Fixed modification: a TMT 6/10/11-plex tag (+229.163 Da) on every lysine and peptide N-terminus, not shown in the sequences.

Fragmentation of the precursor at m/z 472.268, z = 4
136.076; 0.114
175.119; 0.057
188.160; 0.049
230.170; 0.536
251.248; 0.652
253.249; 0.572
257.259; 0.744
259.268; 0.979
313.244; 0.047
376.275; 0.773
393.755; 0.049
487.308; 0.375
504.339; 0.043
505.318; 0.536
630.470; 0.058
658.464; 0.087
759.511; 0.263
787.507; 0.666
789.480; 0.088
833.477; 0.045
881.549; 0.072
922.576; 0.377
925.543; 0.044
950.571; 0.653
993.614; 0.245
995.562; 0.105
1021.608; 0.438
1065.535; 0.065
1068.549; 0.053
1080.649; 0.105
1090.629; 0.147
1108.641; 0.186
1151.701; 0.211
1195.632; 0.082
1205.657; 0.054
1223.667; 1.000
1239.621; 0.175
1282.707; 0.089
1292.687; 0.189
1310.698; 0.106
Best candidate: AKEYASDSAEK
Probability: 0.99
Modifications: only the fixed ones
Elemental formula: C74[13C]12H139N16[15N]3O27
Theoretical neutral mass: 1885.0401 Da
Bonds covered: 9 of 10
Protein: Uncharacterized protein (KIW84_040763, A0A9D5AKI1)
Residues: 301-311
Order not shown by the fragments: A1-K2
Explained peaks: {"136.076": "Imm-Y", "230.170": "tag ion", "376.275": "y1", "487.308": "y2-H2O", "505.318": "y2", "630.470": "a2", "658.464": "b2", "759.511": "a3", "787.507": "b3", "922.576": "a4", "950.571": "b4", "993.614": "a5", "1021.608": "b5", "1080.649": "a6", "1090.629": "b6-H2O", "1108.641": "b6", "1205.657": "b7-H2O", "1223.667": "b7", "1282.707": "a8", "1292.687": "b8-H2O", "1310.698": "b8"}

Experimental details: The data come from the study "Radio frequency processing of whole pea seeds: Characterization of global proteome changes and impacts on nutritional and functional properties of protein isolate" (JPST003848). Sample organism: Lathyrus oleraceus subsp. oleraceus. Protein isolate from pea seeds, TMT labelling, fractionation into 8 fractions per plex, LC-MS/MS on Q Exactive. Recorded for this sample: material: seed protein isolate. enzyme=trypsin. Instrument | Q Exactive.